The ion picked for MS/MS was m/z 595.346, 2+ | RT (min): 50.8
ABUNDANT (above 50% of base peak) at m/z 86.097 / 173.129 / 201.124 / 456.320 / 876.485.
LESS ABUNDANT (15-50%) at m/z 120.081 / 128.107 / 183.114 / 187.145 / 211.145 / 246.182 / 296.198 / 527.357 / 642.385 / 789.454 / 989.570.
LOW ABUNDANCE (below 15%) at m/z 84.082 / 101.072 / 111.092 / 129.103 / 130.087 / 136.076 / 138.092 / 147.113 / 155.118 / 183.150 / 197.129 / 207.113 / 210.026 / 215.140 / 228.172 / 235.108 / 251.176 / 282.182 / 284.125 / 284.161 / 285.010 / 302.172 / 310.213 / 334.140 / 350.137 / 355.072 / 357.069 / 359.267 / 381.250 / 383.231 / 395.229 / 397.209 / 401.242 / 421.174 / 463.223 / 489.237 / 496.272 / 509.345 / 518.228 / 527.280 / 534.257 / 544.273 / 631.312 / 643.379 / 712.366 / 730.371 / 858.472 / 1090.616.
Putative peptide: VTLSFDAPLVK
Estimated probability: 99%
Modified residues: none
Chemical formula: C56H92N12O16
Share of listed intensity explained: 88%
Species: Gibberella zeae
Order not shown by the fragments: none
Peak annotations:
m/z 147.113: y1 +K
m/z 246.182: y2 +V
m/z 359.267: y3 +L
m/z 456.320: y4 +P
m/z 527.357: y5 +A
m/z 642.385: y6 +D
m/z 789.454: y7 +F
m/z 395.229: y7(2+)
m/z 876.485: y8 +S
m/z 989.570: y9 +L
m/z 1090.616: y10 +T
m/z 201.124: b2 +VT
m/z 401.242: b4 +LS
m/z 129.103: y1-H2O
m/z 130.087: y1-NH3
m/z 228.172: y2-H2O
m/z 858.472: y8-H2O
m/z 183.114: b2-H2O
m/z 296.198: b3-H2O
m/z 383.231: b4-H2O
m/z 173.129: a2
m/z 183.150: int PL-CO
m/z 187.145: int TL-CO
m/z 197.129: int TL-H2O
m/z 207.113: int SF-CO
m/z 211.145: int PL
m/z 215.140: int TL
m/z 235.108: int SF
m/z 282.182: int APL
m/z 284.125: int DAP
m/z 284.161: int TLS-H2O
m/z 302.172: int TLS
m/z 310.213: int PLV
m/z 334.140: int FDA
m/z 350.137: int SFD
m/z 381.250: int APLV
m/z 397.209: int DAPL
m/z 421.174: int SFDA
m/z 463.223: int LSFD
m/z 84.082: imm. K-NH3
m/z 86.097: imm. L/I
m/z 120.081: imm. F

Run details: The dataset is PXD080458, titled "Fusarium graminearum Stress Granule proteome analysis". The sample originates from Fusarium graminearum. Conditions of this sample: extract: stress granule-enriched fraction. Proteins were cut into peptides with trypsin. Instrument | Q Exactive.